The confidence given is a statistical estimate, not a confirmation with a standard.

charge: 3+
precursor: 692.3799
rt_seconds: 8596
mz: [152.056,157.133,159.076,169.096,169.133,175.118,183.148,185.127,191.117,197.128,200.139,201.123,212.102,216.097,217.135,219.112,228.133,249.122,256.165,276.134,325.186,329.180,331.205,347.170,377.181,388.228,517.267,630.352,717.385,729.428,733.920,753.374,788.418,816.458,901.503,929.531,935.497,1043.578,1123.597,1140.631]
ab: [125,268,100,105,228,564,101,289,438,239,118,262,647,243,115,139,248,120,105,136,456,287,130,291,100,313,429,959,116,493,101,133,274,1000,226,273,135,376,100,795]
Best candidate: AFQLTNLFPNLSVLENVR - 99%
PTMs: none | Formula: C95H151N25O27 | Mass error: -1.6 ppm | Explained intensity: 78% | Backbone bonds with an ion: 12 of 17 | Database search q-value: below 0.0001 | Protein's organism: Ruegeria pomeroyi | Observed mass: 2074.118 Da
Marked peaks:
| m/z | ion |
|---|---|
| 175.118 | y1 +R |
| 388.228 | y3 +NV |
| 517.267 | y4 +E |
| 630.352 | y5 +L |
| 729.428 | y6 +V |
| 816.458 | y7 +S |
| 929.531 | y8 +L |
| 1043.578 | y9 +N |
| 1140.631 | y10 +P |
| 219.112 | b2 +AF |
| 347.170 | b3 +Q |
| 788.418 | b7 |
| 935.497 | b8 +F |
| 1123.597 | y10-NH3 |
| 191.117 | a2 |
| 200.139 | int. NL-CO |
| 201.123 | int. LS |
| 212.102 | int. PN |
| 216.097 | int. TN |
| 228.133 | int. NL |
| 276.134 | int. FQ |
| 325.186 | int. PNL |
| 329.180 | int. LTN |

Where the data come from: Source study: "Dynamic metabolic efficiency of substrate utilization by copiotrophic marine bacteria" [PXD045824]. The study covers Alteromonas macleodii and Ruegeria pomeroyi DSS-3. Experimental condition: strain: DSS-3; material: cells; medium: glucose + acetate. The proteins were cleaved with trypsin. Source instrument: Orbitrap Fusion.